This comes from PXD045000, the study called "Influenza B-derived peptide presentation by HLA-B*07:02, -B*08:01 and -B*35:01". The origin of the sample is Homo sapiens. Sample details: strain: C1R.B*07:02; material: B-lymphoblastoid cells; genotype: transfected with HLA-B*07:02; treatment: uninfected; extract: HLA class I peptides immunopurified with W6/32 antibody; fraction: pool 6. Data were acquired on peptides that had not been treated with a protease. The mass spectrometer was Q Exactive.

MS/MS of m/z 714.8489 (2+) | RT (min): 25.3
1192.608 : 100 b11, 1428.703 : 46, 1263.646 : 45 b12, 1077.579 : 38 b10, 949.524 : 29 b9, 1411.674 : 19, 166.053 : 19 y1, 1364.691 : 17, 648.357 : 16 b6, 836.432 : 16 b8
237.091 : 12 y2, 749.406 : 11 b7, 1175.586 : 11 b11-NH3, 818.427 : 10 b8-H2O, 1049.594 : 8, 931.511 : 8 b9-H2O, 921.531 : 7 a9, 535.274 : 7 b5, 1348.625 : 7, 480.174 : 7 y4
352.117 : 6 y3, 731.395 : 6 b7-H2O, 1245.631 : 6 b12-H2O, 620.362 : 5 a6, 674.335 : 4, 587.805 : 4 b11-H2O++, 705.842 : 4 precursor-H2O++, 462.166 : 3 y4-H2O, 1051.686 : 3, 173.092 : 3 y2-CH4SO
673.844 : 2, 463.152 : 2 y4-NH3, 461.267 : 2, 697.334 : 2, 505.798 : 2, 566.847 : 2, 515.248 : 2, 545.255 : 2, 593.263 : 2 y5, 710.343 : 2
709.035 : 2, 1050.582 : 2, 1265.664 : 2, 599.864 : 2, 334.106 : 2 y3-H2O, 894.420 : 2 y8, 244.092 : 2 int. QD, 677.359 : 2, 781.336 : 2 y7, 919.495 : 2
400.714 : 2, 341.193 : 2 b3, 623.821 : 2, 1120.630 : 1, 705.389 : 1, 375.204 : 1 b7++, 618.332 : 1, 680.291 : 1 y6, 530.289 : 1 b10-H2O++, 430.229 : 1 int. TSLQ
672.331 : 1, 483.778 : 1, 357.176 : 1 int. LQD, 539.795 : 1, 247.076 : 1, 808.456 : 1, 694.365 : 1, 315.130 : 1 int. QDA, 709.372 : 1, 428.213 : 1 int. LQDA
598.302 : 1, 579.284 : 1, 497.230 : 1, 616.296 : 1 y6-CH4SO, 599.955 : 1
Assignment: SPRGHLTSLQDAM(+15.99) [firm, 99%]
Calculated mass: 1427.6827 Da; Cleavages seen: 9 of 12; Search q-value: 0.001; Protein: Chaperone Ric-8A (RIC8A, Q9NPQ8); Taxon: Homo sapiens; Precursor neutral mass: 1427.683 Da; Residues the ladder does not order: S1-R3, G4-H5